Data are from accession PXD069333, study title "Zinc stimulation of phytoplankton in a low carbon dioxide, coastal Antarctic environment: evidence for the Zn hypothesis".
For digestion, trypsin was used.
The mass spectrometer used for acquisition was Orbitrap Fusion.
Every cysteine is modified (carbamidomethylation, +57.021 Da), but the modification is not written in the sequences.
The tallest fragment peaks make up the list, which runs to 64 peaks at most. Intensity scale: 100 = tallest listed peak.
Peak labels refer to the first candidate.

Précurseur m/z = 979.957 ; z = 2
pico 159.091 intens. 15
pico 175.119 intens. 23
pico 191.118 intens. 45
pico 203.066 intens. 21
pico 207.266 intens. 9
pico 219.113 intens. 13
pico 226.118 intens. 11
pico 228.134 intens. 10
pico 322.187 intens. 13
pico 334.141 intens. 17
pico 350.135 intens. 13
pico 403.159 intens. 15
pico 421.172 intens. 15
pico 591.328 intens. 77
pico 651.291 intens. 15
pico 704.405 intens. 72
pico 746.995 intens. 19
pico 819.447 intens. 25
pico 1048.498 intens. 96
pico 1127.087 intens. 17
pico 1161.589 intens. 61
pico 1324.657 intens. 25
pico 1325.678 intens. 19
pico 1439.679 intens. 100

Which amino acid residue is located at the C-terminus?
R = arginine.

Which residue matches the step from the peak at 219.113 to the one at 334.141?
Observed 115.028, residue mass 115.027, matched to aspartate (D).

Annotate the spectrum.
175.119	y1
322.187	y2
591.328	y5
704.405	y6
819.447	y7
1048.498	y9
1161.589	y10
1324.657	y11
1439.679	y12
219.113	b2
334.141	b3
421.172	b4
403.159	b4-H2O
191.118	a2
203.066	int(DS)
228.134	int(IN)
350.135	int(FDS)

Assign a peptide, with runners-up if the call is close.
* AFDSVDYINDDLPTAFR [0.99]

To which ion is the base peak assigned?
What appears at m/z 1439.679 is y12, namely the last 12 residues (DYINDDLPTAFR), charge 1+.

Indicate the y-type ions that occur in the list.
y1, y2, y5, y6, y7, y9, y10, y11 and y12.